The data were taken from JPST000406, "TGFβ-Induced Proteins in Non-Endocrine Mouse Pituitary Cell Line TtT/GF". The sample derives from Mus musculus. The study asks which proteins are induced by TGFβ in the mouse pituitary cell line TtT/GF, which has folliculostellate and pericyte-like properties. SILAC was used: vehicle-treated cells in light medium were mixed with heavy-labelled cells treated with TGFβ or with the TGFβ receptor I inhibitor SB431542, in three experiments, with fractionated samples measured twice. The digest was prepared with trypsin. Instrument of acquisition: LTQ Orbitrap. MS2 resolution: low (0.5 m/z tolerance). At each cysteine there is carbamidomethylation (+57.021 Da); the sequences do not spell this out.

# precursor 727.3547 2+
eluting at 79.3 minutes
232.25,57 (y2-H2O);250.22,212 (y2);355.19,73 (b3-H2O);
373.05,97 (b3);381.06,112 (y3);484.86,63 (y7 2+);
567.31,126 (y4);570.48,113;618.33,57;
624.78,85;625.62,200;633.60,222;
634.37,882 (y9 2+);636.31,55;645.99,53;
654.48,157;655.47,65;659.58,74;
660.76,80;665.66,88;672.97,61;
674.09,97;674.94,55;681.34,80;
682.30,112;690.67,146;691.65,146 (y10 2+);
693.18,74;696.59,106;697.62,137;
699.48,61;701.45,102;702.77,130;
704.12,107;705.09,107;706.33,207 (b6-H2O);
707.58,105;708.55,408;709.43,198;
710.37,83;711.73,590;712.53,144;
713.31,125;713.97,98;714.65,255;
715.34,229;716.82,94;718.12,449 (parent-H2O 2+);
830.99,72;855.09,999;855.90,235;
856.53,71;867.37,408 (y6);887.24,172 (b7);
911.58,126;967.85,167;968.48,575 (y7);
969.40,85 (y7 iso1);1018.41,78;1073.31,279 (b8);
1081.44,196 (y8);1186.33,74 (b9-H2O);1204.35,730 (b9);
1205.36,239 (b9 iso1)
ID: ADWLTHYWMPK(+6)
Chance of being right: 99%
Modifications: a heavy SILAC label on K11 | Elemental formula: C64[13C]6H94N16O16S | Monoisotopic mass: 1452.6956 Da | Share of listed intensity explained: 44% | Bonds covered: 8 of 10 | Protein match: Asparagine synthetase [glutamine-hydrolyzing] (Asns, Q61024) | Location: 530-540 | Neutral mass: 1452.695 Da